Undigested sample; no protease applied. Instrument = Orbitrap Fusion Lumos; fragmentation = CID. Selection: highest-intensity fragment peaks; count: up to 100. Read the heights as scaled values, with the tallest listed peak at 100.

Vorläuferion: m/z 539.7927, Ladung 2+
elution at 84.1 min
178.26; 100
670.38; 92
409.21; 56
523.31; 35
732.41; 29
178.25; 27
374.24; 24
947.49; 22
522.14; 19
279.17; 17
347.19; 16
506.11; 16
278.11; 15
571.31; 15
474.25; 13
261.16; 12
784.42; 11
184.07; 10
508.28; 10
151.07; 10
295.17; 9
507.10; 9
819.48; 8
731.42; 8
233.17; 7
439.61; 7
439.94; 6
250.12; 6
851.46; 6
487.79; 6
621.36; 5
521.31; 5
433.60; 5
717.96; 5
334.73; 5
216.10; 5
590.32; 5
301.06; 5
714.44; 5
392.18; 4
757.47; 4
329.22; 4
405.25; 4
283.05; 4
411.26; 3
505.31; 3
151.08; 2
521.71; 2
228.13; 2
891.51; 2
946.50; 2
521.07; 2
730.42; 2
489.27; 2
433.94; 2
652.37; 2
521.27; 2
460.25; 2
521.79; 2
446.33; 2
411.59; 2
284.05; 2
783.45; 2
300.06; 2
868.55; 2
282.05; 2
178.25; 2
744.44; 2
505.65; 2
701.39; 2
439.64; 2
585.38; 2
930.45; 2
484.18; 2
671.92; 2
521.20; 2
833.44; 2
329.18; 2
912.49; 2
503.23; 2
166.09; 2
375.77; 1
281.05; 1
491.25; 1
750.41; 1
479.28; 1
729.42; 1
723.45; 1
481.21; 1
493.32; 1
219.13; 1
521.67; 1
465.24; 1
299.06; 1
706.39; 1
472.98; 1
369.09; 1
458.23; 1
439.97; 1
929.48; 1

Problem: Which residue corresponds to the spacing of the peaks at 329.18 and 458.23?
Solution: For a gap of 129.05, the match is glutamate (E), with residue mass 129.04.

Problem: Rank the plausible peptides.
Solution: NITELVNYL
Estimated confidence: confident, 99%

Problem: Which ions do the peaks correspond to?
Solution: 228.13: b2+, 295.17: y2+, 329.18: b3+, 392.18: y3-NH3+, 409.21: y3+, 458.23: b4+, 491.25: y4-NH3+, 508.28: y4+, 571.31: b5+, 621.36: y5+, 652.37: b6-H2O+, 670.38: b6+, 750.41: y6+, 784.42: b7+, 833.44: y7-H2O+, 851.46: y7+, 929.48: b8-H2O+, 930.45: b8-NH3+, 947.49: b8+

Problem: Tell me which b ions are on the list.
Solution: b2, b3, b4, b5, b6, b7 and b8.

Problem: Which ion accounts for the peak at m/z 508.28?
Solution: The ion at m/z 508.28 is y4+, corresponding to the last 4 residues (VNYL), charge 1+.